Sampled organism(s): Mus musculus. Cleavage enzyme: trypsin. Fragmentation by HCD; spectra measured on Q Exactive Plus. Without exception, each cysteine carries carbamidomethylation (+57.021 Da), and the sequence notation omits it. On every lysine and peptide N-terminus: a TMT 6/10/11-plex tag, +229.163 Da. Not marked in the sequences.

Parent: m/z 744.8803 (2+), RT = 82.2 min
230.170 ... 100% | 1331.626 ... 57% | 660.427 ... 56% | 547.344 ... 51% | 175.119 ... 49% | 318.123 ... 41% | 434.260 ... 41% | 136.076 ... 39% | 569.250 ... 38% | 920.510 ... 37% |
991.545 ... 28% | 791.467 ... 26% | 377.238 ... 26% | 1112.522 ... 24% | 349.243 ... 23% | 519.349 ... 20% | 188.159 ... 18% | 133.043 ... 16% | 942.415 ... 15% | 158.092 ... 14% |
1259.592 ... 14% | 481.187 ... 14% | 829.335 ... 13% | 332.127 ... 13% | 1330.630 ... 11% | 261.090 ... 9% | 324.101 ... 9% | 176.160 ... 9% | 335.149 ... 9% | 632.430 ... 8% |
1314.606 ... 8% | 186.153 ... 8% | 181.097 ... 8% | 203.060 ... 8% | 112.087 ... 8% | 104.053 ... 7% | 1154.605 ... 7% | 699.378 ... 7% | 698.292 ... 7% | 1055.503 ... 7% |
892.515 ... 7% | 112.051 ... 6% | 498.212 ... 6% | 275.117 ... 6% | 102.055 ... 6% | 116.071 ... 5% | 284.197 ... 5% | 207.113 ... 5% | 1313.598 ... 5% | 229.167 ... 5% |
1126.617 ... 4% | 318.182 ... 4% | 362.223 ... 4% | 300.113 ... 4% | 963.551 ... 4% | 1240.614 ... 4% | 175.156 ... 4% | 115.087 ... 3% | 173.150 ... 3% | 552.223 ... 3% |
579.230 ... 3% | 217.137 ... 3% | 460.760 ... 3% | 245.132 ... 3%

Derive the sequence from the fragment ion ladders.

Precursor: m/z 744.8803; charge: 2+; neutral mass: 1487.746 Da.

y fragments, read from the C-terminus, starting with one water and one proton (19.018):
y1 175.119: +156.101 = R
y2 335.149: +160.030 = C(+57.02)
y3 498.212: +163.063 = Y
y4 569.250: +71.038 = A
y5 698.292: +129.042 = E
y6 829.335: +131.043 = M
y7 942.415: +113.080 = L/I
y8 1055.503: +113.088 = L/I
y9 1112.522: +57.019 = G
Going from the last y ion to the whole peptide (MH+): 376.23 = F with the terminal +229.16

b-ion series, N-terminus onward, starting at 1.007 (a proton):
b1 377.238: +376.231 = F with the terminal +229.16
b2 434.260: +57.022 = G
b3 547.344: +113.084 = L/I
b4 660.427: +113.083 = L/I
b5 791.467: +131.040 = M
b6 920.510: +129.043 = E
b7 991.545: +71.035 = A
b8 1154.605: +163.060 = Y
Subtracting water and the last b ion from MH+: 316.14 = a gap (could be C(+57.02) + R, in either order)

Peptide matched to the spectrum: FGLIMEAYCR, computed mass 1487.747 Da. These steps cannot tell L from I.

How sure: very strong, 99%
Explained peaks: intact tag = 230.170, b4 = 660.427, b3 = 547.344, y1 = 175.119, y2-NH3 = 318.123, b2 = 434.260, Y immonium = 136.076, y4 = 569.250, b6 = 920.510, b7 = 991.545, b5 = 791.467, b1 = 377.238, y9 = 1112.522, a1 = 349.243, a3 = 519.349, C(cam) immonium = 133.043, y7 = 942.415, y1-NH3 = 158.092, y3-NH3 = 481.187, y6 = 829.335, internal MEA = 332.127, internal ME = 261.090, internal YC = 324.101, y2 = 335.149, a4 = 632.430, R-NH3 immonium = 112.087, M immonium = 104.053, b8 = 1154.605, y5 = 698.292, y8 = 1055.503, a6 = 892.515, y3 = 498.212, E immonium = 102.055, internal GLI = 284.197, a8 = 1126.617, a7 = 963.551, y4-NH3 = 552.223, internal IM-CO = 217.137, internal IM = 245.132